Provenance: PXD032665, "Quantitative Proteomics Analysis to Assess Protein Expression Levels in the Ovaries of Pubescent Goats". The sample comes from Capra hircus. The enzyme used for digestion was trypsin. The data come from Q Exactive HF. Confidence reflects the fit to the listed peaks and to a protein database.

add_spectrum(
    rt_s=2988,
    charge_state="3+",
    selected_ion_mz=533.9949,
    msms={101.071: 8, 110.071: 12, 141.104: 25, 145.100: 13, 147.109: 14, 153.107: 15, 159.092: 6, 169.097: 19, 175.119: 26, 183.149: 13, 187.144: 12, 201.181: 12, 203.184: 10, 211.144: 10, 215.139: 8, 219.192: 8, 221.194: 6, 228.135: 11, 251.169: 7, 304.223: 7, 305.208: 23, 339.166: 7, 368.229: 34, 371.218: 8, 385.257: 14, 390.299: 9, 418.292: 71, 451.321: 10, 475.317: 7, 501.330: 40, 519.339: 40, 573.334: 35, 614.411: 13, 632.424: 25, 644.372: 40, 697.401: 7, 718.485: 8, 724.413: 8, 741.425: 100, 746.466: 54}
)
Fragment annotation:
* 175.119 = y1
* 385.257 = y3
* 573.334 = y5
* 644.372 = y6
* 741.425 = y7
* 371.218 = y7^2
* 418.292 = b1
* 519.339 = b2
* 632.424 = b3
* 746.466 = b4
* 368.229 = y3-17
* 724.413 = y7-17
* 501.330 = b2-18
* 614.411 = b3-18
* 390.299 = a1
* 141.104 = internal-PA-28
* 169.097 = internal-PA
* 183.149 = internal-LP-28
* 187.144 = internal-TL-28
* 211.144 = internal-LP
* 215.139 = internal-TL
* 228.135 = internal-LN
Likeliest peptide: [iTRAQ8plex]-ITLNLPASTPLR
Confidence: very strong
Chemical formula: C65[13C]7H126N19[15N]O20 | Matched intensity: 77% | Cleavages seen: 9 of 11 | Neutral mass: 1598.963 Da | Order taken from the database: S8-T9, P10-L11